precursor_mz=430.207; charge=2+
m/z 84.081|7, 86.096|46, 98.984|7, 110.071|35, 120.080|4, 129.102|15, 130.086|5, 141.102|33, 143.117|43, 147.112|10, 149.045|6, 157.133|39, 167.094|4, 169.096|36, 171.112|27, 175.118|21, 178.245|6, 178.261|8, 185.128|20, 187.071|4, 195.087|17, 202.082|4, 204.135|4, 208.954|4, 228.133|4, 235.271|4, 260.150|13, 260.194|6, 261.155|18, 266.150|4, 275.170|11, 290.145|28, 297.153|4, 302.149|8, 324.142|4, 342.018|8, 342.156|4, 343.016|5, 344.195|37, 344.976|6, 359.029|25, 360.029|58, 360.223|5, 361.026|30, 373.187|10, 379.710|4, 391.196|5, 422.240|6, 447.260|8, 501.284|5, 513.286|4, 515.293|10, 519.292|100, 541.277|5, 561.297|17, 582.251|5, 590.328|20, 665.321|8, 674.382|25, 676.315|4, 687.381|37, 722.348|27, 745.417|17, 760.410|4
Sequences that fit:
* HGFLDDR (prob. 45%)
* other (prob. 55%)
Measured neutral mass: 858.399 Da
Annotation:
mz,ion
86.096,imm L/I
110.071,imm H
120.080,imm F
167.094,a2
175.118,y1
195.087,b2
290.145,y2
324.142,b3-18
342.156,b3
665.321,y5
722.348,y6

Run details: The sample: organism: Saccharomyces cerevisiae. Enzymatic digestion was performed using trypsin. MS2 fragmentation method: HCD.